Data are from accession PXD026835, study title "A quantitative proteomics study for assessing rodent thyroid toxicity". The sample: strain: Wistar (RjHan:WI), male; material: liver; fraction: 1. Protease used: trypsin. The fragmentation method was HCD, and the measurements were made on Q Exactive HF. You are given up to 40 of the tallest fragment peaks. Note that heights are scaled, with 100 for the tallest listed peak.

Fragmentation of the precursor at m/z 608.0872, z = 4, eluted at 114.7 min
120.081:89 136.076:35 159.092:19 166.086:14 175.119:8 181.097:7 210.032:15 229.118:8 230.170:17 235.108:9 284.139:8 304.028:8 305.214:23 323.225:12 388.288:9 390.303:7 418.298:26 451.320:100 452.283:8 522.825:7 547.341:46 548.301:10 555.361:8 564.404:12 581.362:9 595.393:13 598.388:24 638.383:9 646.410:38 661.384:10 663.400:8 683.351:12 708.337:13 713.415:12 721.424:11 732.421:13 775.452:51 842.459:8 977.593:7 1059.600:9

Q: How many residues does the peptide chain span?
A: 16 residues long.

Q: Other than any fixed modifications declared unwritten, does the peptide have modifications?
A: The answer is yes: a TMTpro tag on the N-terminus and a TMTpro tag on K16.

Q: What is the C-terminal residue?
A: Lysine (K).

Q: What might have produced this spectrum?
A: (tmtpro)-LEVELGNMQGLVEDFK(tmtpro) - very high, 99%

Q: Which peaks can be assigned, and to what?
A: 451.32 y1; 598.39 y2; 713.42 y3; 842.46 y4; 418.30 b1; 547.34 b2; 646.41 b3; 775.45 b4; 1059.60 b7; 581.36 y2-17; 390.30 a1; 229.12 int EV; 120.08 imm(F); 305.21 cleaved tag

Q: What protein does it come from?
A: Keratin, type II cytoskeletal 8 (Krt8, Q10758), residues 161 to 176.

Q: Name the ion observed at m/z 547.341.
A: It is b2 at m/z 547.341: the first 2 residues (LE), charge 1+.